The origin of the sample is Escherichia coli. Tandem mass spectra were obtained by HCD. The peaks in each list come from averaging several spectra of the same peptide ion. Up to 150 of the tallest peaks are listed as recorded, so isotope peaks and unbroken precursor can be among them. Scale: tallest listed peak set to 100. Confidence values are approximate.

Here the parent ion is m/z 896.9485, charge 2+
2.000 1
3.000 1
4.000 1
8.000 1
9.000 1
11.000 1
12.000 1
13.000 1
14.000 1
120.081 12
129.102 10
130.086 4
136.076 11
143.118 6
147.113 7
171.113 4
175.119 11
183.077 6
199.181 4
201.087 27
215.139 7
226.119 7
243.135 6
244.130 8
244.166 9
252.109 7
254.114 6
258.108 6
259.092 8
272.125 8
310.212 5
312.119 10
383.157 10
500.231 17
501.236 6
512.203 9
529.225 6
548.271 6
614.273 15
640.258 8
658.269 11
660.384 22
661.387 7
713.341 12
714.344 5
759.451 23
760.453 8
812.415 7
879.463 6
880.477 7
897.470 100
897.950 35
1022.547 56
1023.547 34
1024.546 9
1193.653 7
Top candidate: EAAEEAGIPLVVNHVGGM
Confidence: 0.90
Mods: none
Chemical formula: C77H125N21O26S
Intensity explained: 52%
Bond coverage: 8 of 17
Protein: Glutamate-1-semialdehyde 2,1-aminomutase (hemL, P23893)
Position in protein: 337-354
Protein's organism: Escherichia coli
Order not shown by the fragments: E1-A2, E4-G7, P9-L10, H14-M18
Identified fragments: y5 = 500.23 | y6 = 614.27 | y7 = 713.34 | y8 = 812.42 | y10 = 1022.55 | b2 = 201.09 | b3 = 272.13 | b7 = 658.27 | b2-H2O = 183.08 | b3-H2O = 254.11 | b4-H2O = 383.16 | b5-H2O = 512.20 | b7-H2O = 640.26 | a3 = 244.13 | int. GI-CO = 143.12 | int. GI = 171.11 | int. NH = 252.11 | int. EAG = 258.11 | int. EE = 259.09 | int. PLV = 310.21 | int. PLVVNH = 660.38 | y5 M+1 = 501.24 | int. PLVVNH M+1 = 661.39 | y7 M+1 = 714.34 | y10 M+1 = 1023.55 | y10 M+2 = 1024.55